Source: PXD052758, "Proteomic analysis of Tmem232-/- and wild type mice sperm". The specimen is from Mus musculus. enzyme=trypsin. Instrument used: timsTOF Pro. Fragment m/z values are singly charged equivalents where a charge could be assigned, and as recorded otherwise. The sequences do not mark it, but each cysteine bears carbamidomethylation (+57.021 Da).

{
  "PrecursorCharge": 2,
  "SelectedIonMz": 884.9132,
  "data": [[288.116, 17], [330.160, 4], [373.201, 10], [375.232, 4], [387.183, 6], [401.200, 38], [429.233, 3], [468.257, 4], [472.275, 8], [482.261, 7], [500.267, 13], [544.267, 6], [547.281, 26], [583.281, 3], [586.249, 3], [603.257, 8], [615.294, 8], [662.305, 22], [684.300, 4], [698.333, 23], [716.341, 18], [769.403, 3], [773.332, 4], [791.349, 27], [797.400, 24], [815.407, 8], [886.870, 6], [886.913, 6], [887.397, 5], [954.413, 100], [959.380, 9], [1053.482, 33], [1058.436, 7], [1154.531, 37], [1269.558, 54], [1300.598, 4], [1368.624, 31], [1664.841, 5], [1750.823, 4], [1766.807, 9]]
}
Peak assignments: y3+ +SIR = 375.232, y5+ +GD = 547.281, y6+ +D = 662.305, y7+ +E = 791.349, y8+ +Y = 954.413, y9+ +V = 1053.482, y10+ +T = 1154.531, y11+ +D = 1269.558, y12+ +V = 1368.624, b3+ +ASE = 288.116, b4+ +I = 401.200, b5+ +V = 500.267, b6+ +D = 615.294, b7+ +T = 716.341, b8+ +V = 815.407, y7-H2O+ = 773.332, b5-H2O+ = 482.261, b7-H2O+ = 698.333, b8-H2O+ = 797.400, a5+ = 472.275, internal SEIV = 429.233
Potential peptides:
  ASEIVDTVYEDGDSIR: firm, 99%
Molecular formula: C74H117N19O31 | Precursor neutral mass: 1767.812 Da | Cleavage: one end was not made by the enzyme